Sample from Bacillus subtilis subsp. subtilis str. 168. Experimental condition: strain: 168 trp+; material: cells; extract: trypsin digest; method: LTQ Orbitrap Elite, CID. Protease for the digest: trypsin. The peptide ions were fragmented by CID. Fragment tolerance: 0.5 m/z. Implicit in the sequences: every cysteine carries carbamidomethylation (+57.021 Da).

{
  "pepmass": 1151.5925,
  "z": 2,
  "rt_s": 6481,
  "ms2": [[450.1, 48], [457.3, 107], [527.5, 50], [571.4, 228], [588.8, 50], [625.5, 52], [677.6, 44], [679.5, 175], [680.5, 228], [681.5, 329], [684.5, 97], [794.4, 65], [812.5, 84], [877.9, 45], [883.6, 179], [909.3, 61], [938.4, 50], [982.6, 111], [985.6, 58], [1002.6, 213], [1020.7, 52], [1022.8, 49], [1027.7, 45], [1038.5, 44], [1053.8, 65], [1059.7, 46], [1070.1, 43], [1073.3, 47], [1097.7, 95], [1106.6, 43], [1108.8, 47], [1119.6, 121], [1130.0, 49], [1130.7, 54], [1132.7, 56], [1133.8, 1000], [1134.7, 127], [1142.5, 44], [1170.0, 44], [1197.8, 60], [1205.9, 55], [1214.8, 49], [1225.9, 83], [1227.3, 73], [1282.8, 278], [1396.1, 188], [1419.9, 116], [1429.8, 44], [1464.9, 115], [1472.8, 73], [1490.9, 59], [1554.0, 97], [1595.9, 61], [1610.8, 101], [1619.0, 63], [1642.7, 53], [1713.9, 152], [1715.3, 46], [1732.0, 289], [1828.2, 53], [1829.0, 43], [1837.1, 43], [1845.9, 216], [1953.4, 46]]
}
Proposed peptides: {"IAFTMQGGTLGQDVAQINPNVK": "99%"}
PTMs: none
Elemental formula: C100H164N28O32S
Monoisotopic mass: 2301.1787 Da
Error: -3.6 ppm
Intensity explained: 44%
Cleavages seen: 12 of 21
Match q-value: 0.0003
Source protein: Melibiose/raffinose/stachyose-binding protein MelE (melE, O34335)
Taxon: Bacillus subtilis
Order not fixed by the main ion series: I1-Q6, G8-T9, P19-K22
Interpreted peaks: 1732.0 -> b17+, 1282.8 -> y12+, 571.4 -> y5+, 1845.9 -> b18+, 1002.6 -> b10-H2O+, 1396.1 -> y13+, 883.6 -> y8+, 1713.9 -> b17-H2O+, 1419.9 -> b14+, 982.6 -> y9+, 457.3 -> y4+, 1610.8 -> y16+, 1554.0 -> y15+, 684.5 -> y6+, 1097.7 -> y10+, 812.5 -> y7+, 1225.9 -> y11+, 1472.8 -> b15-H2O+, 794.4 -> y7-H2O+, 1619.0 -> b16+, 1490.9 -> b15+, 1205.9 -> b12+, 1020.7 -> b10+